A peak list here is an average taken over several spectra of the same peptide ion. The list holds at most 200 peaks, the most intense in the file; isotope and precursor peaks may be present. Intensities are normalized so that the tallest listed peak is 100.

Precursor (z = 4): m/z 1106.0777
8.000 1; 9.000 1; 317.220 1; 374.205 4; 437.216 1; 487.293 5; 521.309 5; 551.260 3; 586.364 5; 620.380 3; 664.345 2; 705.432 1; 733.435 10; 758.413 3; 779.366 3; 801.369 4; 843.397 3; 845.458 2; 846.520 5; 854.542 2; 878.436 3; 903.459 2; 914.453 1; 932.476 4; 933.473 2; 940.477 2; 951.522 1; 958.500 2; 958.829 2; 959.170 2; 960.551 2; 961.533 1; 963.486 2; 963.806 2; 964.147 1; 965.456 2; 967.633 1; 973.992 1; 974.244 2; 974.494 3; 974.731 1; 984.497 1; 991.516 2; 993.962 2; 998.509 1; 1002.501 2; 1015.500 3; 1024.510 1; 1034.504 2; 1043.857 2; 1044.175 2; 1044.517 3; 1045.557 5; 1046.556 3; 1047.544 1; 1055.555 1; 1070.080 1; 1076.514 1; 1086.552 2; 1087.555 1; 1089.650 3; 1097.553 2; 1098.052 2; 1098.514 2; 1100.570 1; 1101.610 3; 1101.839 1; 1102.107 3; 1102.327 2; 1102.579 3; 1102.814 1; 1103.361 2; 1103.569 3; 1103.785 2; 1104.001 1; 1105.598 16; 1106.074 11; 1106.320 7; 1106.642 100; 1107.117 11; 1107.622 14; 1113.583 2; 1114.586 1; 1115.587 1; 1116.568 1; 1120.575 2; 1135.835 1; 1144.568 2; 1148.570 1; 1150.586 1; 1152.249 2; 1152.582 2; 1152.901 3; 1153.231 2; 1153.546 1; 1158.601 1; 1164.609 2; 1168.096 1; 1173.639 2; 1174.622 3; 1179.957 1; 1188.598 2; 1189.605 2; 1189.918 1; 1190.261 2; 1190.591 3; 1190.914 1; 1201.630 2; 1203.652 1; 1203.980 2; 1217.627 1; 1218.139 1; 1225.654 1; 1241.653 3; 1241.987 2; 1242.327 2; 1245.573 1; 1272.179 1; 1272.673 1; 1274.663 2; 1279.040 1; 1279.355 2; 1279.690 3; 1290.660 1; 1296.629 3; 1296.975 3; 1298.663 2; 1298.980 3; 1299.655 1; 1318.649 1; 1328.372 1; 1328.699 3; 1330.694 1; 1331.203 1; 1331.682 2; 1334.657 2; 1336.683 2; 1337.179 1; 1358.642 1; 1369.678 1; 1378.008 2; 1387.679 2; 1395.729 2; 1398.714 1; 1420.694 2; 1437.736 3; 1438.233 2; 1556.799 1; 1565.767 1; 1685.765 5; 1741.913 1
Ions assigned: 317.220 y3+ | 437.216 b4-NH3+ | 854.542 y8+ | 940.477 b17++ | 958.500 y17-H2O++ | 967.633 y9+ | 1043.857 b27+++ | 1044.175 b27+++ isotope | 1044.517 b27+++ 2nd isotope | 1045.557 y18++ | 1086.552 b10+ | 1087.555 b10+ isotope | 1100.570 b20-NH3++ | 1101.610 precursor-H2O++++ | 1101.839 precursor-NH3++++ | 1102.107 precursor-NH3++++ isotope | 1106.074 precursor++++ | 1106.320 precursor++++ isotope | 1152.249 b30+++ | 1152.582 b30+++ isotope | 1152.901 b30+++ 2nd isotope | 1153.231 b30+++ 3rd isotope | 1174.622 y31+++ | 1189.918 b31+++ | 1190.261 b31+++ isotope | 1190.591 b31+++ 2nd isotope | 1190.914 b31+++ 3rd isotope | 1241.653 b12-NH3+ | 1369.678 b13-H2O+ | 1387.679 b13+ | 1556.799 b27-NH3++
Proposed sequence: ERAPYAVIGEATEELHLSLHDRHFDNQPIDLPLDVLLGK, about even, 60%

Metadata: Sample from Escherichia coli. How were the ions fragmented? By HCD.